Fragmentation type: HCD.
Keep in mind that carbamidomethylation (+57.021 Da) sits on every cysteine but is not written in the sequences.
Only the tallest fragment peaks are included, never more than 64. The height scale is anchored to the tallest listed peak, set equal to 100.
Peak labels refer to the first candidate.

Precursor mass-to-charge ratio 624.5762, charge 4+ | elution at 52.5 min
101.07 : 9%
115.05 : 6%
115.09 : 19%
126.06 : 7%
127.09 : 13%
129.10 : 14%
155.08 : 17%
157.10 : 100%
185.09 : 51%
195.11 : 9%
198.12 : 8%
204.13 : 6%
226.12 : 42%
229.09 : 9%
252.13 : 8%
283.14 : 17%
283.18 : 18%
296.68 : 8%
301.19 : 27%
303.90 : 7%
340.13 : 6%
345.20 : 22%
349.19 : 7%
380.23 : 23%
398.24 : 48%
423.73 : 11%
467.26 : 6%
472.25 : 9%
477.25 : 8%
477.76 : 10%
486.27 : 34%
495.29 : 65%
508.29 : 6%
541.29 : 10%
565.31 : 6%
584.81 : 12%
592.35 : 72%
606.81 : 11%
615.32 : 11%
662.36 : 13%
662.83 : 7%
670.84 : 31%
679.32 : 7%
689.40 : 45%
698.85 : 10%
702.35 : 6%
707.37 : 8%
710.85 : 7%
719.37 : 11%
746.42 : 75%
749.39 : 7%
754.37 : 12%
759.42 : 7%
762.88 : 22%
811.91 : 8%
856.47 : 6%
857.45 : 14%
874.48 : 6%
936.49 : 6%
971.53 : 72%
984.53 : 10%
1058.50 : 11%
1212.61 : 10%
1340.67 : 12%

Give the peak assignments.
157.10  a2
746.42  y8
592.35  y6
971.53  y10
495.29  y5
185.09  b2
398.24  y4
689.40  y7
226.12  PQ internal
486.27  y10++
301.19  y3
380.23  y4-H2O
345.20  y7++
762.88  b16++
283.18  y3-H2O
283.14  PQG internal
155.08  PG internal
129.10  y1-H2O
857.45  y9-NH3
127.09  PG-CO internal
754.37  b16-NH3++
584.81  b12++
423.73  b9++
477.76  y10-NH3++
698.85  b15++
195.11  PP internal
472.25  b10++
101.07  imm. Q
229.09  GGN internal
477.25  PQGPP internal
296.68  y6++
198.12  PQ-CO internal
252.13  PPG internal
349.19  GPPP internal
749.39  b8
467.26  b5
115.05  GG internal
508.29  PGKPQ internal
874.48  y9
565.31  PGKPQG internal
204.13  y2

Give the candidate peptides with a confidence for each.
{"SPPGKPQGPPPQGGNQPQGPPPPPGK": "99%"}

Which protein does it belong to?
Basic salivary proline-rich protein 2 (PRB2, P02812), residues 52 to 77; it is shared, with other genes numbering 1.

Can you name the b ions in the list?
b2, b5, b8, b9, b10, b12, b15 and b16.

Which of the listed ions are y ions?
y2, y3, y4, y5, y6, y7, y8, y9 and y10.

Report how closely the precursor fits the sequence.
Taking 624.5752 as the calculated m/z, the error equals +1.6 ppm.